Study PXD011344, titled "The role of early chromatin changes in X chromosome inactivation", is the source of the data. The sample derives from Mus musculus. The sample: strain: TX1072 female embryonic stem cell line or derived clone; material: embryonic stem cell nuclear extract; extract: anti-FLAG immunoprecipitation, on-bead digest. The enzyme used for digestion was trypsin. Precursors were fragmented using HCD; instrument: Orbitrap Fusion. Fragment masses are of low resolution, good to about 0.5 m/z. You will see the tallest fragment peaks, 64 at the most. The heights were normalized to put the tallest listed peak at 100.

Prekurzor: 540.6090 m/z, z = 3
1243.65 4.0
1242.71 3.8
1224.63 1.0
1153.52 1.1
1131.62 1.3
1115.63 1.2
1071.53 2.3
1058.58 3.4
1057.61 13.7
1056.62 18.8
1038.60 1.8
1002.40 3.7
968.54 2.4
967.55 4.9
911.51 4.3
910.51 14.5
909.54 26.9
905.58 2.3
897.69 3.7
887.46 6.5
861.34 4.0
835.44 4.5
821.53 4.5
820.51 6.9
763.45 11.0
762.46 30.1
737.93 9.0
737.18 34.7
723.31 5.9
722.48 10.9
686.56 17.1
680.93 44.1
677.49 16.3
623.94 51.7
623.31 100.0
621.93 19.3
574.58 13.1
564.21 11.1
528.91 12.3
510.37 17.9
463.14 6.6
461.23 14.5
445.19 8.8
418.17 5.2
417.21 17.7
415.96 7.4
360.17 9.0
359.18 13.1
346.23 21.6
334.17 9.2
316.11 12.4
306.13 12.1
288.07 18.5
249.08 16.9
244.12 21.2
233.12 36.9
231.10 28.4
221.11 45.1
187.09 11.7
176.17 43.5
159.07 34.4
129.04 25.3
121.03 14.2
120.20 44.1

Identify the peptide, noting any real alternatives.
  FTEWFFSTIDKKA (99%)

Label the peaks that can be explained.
120.20	imm(F)
159.07	imm(W)
221.11	a2
231.10	b2-H2O or y4^2
249.08	b2
346.23	y3
461.23	y4
528.91	y9^2
564.21	b4
621.93	y10^2
677.49	y11-H2O^2
686.56	y11^2
737.18	y12^2
762.46	y7
763.45	y7 isotope
909.54	y8
910.51	y8 isotope
1038.60	y9-H2O
1056.62	y9
1057.61	y9 isotope
1242.71	y10